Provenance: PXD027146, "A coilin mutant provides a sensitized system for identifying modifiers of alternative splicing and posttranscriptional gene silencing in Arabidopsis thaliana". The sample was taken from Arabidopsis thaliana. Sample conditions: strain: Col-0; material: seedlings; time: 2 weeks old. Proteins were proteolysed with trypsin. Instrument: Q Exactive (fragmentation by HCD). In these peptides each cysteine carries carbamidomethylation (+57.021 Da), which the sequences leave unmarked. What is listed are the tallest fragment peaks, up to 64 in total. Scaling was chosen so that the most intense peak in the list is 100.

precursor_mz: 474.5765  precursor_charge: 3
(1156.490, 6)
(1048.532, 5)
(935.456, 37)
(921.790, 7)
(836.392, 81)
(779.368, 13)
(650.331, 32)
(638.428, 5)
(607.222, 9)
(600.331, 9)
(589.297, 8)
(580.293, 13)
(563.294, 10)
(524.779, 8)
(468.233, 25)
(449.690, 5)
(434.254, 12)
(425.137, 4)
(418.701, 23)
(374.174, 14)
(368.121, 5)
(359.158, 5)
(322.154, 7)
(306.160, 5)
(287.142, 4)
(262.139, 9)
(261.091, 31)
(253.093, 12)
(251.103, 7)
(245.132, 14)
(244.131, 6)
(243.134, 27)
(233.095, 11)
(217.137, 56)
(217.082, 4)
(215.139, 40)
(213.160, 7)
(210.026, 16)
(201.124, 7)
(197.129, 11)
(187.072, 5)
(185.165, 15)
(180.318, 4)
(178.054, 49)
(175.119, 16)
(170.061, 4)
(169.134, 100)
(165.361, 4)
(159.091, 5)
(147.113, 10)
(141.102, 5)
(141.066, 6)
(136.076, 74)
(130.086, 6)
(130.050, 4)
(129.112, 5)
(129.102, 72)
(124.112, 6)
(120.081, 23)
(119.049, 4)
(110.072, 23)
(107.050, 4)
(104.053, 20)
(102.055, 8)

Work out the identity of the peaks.
175.119  y1
306.160  y2
434.254  y3
563.294  y4
650.331  y5
779.368  y6
836.392  y7
418.701  y7(2+)
935.456  y8
468.233  y8(2+)
1048.532  y9
524.779  y9(2+)
589.297  y10(2+)
245.132  b2
374.174  b3
580.293  y10-H2O(2+)
217.137  a2
102.055  immonium E
104.053  immonium M
129.112  immonium R

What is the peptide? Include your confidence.
* LMELVGESEKMR [99%]

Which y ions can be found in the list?
y1, y2, y3, y4, y5, y6, y7, y8, y9 and y10.